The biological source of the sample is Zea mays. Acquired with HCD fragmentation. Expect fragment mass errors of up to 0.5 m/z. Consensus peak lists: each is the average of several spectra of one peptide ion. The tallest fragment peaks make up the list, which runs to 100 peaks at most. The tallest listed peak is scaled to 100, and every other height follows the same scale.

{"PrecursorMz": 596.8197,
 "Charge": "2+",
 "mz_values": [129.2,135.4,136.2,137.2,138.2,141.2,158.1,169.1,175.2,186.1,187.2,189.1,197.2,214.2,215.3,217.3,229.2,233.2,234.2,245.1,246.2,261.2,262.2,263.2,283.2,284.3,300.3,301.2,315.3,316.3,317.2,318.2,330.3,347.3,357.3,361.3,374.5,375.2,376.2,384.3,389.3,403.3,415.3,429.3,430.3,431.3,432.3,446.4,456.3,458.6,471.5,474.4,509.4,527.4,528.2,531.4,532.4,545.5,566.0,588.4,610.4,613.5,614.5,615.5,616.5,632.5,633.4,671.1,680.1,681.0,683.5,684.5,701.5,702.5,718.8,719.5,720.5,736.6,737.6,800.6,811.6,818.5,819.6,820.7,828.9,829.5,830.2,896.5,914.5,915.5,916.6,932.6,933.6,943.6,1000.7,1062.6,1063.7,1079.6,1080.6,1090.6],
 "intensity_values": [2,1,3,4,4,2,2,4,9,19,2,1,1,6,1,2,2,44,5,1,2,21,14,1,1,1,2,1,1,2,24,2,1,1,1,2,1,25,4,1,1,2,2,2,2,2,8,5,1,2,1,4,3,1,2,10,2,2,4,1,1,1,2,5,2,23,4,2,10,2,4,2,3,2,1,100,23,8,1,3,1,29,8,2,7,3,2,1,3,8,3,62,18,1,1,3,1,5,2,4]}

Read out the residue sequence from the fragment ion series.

For the precursor at m/z 596.8197 in charge state 2+, the neutral mass is 1191.625 Da.

Stepping through the y ions from the C-terminus, beginning from water plus a proton (19.018):
y1 175.2: +156.2 = R
y3 317.2: +142.0 = tentatively A + A
y4 432.3: +115.1 = D
y5 531.4: +99.1 = V
y6 632.5: +101.1 = T
y7 719.5: +87.0 = S
y8 818.5: +99.0 = V
y9 932.6: +114.1 = N
y10 1079.6: +147.0 = F
Gap from the last y ion to MH+: 113.0 = L/I

b ions: N-terminus first, starting mass one proton (1.007):
b2 261.2: +260.2 = possibly E + M, or F + L/I, or L/I + M(+15.99), or P + Y
b3 375.2: +114.0 = N
b4 474.4: +99.2 = V

Combined: LFNVSTVD(142.0 Da)R. These steps give only the mass of each gap. Leu and Ile weigh the same, so both are written L.

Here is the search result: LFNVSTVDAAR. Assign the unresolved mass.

142.0 = AA (calculated 142.074)
Calculated mass 1191.625 Da; observed 1191.625 Da.

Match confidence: 99%
Peaks accounted for:
ion	m/z
y7	719.5
y9	932.6
a2	233.2
y8	818.5
b3	375.2
y3	317.2
y6	632.5
y7 13C	720.5
b2	261.2
y9 13C	933.6
y5	531.4
y1	175.2
y9-NH3	915.5
y4	432.3
y8 13C	819.6
y10	1079.6
a4	446.4
y6 13C	633.4
b4	474.4
b3 13C	376.2
y7-H2O	701.5
y8-H2O	800.6
y9-NH3 13C	916.6
y10-NH3	1062.6
y9-H2O	914.5
y10 13C	1080.6
y5 13C	532.4
y10-NH3 13C	1063.7